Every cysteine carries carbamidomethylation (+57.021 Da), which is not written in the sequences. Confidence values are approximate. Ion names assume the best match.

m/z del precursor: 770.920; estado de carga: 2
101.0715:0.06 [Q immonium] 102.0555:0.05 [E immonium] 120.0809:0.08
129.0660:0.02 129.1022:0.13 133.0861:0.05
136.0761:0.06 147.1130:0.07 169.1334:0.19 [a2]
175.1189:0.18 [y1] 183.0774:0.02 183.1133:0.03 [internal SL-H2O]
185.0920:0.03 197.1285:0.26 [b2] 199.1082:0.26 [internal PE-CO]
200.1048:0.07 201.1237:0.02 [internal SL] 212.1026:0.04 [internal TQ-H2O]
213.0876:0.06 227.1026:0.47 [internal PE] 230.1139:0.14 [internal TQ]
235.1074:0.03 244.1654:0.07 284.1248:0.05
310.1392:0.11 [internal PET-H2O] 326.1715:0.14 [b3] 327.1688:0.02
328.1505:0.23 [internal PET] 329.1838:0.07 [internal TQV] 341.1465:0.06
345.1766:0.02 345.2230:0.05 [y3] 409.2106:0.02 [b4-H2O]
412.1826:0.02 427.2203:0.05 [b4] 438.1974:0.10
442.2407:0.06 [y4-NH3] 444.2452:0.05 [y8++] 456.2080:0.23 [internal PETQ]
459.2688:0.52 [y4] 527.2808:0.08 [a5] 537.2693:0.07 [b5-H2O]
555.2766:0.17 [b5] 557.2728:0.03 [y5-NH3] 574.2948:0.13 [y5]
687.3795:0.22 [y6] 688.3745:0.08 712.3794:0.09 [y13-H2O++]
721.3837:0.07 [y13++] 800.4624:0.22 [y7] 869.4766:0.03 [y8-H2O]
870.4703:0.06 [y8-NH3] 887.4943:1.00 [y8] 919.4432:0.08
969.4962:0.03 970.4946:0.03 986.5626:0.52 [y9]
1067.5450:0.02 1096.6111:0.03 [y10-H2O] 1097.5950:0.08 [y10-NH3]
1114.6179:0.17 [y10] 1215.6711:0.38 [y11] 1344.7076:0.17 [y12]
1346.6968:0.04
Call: VPETQVSLLDNGLR [0.99]
Formula: C66H113N19O23 | Theoretical neutral mass: 1539.8257 Da | Backbone bonds with an ion: 12 of 13 | Source protein: Cytochrome b-c1 complex subunit 1, mitochondrial (UQCRC1, P31930) | Taxon: Homo sapiens | Observed mass: 1539.825 Da

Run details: The sample is from Homo sapiens. Sample conditions: material: primary macrophages; treatment: influenza A virus infection (H3N2 Udorn); time: 6 h; extract: phosphopeptide enrichment (iron affinity); method: Q Exactive positive DDA top10 HCD, 110 min gradient. For these spectra the fragmentation method was HCD.